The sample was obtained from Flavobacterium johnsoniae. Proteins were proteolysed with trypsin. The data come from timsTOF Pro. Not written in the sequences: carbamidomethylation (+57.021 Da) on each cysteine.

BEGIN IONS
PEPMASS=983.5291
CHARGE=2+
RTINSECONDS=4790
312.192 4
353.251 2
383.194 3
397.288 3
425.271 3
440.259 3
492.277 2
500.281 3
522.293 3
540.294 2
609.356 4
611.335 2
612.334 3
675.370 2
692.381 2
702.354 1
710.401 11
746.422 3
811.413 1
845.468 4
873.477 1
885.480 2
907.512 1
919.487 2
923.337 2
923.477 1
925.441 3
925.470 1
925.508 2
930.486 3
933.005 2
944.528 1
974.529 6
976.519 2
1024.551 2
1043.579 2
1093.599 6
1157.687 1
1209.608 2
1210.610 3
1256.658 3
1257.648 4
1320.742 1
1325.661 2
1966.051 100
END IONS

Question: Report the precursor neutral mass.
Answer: The m/z less the proton mass (1.00728), all multiplied by 2, is 1965.044 Da.

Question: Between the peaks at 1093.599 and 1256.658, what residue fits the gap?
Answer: The residue mass of tyrosine (Y) is 163.063, which matches the gap of 163.059.

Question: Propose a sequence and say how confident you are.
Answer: TPIIDAVYAVLYEGKDAK
Confidence in the match: very strong
Lower-ranked matches: n/a

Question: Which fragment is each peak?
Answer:
ion	m/z
b3	312.192
b4	425.271
y5-H2O	500.281
b5-H2O	522.293
b5	540.294
int. PIIDAV	609.356
b6	611.335
b7	710.401
b8	873.477
y8	923.477
y17++	933.005
b9	944.528
p-H2O++	974.529
b10	1043.579
y10	1093.599
y11	1256.658
p	1966.051

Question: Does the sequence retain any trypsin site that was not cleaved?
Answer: n = 1; after K15.

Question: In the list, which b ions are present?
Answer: b3, b4, b5, b6, b7, b8, b9 and b10.